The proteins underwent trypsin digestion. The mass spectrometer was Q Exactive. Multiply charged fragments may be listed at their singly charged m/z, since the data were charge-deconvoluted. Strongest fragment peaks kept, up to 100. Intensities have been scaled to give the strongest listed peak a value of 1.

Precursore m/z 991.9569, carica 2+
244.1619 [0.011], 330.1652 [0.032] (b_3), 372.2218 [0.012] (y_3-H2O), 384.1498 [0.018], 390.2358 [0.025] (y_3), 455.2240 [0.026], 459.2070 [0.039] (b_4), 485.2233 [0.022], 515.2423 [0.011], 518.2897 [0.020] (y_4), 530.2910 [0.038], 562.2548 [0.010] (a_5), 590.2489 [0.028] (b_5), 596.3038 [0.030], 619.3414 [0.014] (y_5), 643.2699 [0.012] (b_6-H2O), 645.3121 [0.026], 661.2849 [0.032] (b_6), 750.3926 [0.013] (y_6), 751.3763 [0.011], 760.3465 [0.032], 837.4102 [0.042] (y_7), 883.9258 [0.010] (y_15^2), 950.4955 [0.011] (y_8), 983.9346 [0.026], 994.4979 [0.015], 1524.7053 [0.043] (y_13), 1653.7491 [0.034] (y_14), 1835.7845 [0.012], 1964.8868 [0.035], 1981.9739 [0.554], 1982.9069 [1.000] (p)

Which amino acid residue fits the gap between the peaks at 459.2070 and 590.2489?
The residue matching the gap of 131.0419 is methionine (M), residue mass 131.0405.

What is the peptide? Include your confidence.
SELEMAQEDLSMTQKDK (confidence 99%)

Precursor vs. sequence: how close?
The m/z calculates to 991.9559, so the error is +1.0 ppm.

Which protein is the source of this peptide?
Golgin subfamily A member 3 (GOLGA3, Q08378), residues 1330 to 1346.

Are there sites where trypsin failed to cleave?
It contains 1, located after K15.